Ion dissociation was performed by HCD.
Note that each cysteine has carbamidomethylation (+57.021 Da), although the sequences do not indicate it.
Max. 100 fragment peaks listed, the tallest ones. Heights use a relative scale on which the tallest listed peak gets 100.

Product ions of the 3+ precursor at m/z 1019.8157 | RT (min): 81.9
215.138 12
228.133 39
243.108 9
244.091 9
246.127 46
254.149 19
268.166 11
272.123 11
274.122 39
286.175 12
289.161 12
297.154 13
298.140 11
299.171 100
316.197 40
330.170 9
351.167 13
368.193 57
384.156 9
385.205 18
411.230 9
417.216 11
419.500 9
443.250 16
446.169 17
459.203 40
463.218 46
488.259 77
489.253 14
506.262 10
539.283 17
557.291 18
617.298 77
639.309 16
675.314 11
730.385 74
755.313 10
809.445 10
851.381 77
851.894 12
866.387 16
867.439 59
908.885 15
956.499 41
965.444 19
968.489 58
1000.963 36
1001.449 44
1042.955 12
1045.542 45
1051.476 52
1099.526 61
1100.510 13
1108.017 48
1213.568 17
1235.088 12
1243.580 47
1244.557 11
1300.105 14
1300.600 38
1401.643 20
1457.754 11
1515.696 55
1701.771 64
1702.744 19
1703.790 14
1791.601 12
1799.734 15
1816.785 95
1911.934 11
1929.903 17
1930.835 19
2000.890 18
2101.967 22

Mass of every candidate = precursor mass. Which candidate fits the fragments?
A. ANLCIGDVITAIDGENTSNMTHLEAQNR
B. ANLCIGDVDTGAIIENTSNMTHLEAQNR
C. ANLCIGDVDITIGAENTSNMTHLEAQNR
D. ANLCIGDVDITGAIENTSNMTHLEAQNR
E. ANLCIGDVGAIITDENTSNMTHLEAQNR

A
Matches among the b and y ions: 28 for A, 17 for B, 17 for C, 17 for D and 17 for E.

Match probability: 0.99
Fragment matches: internal IT 215.138 | internal NL 228.133 | internal QN 243.108 | internal EN 244.091 | internal LC-28 246.127 | internal ITA-18 268.166 | internal GDV 272.123 | internal LC 274.122 | internal ITA 286.175 | y2 289.161 | b3 299.171 | internal IGDV 385.205 | y3 417.216 | internal CIGD 446.169 | b4 459.203 | y4 488.259 | y5 617.298 | y6 730.385 | y15^2+ 851.381 | y7 867.439 | y16^2+ 908.885 | b9 956.499 | y17^2+ 965.444 | y8 968.489 | y18^2+ 1000.963 | y19-17^2+ 1042.955 | y19^2+ 1051.476 | y9 1099.526 | y20^2+ 1108.017 | y10 1213.568 | y23-17^2+ 1235.088 | y23^2+ 1243.580 | y24^2+ 1300.105 | y11 1300.600 | y12 1401.643 | y13 1515.696 | y15 1701.771 | y16-17 1799.734 | y16 1816.785 | y17 1929.903 | y18 2000.890 | y19 2101.967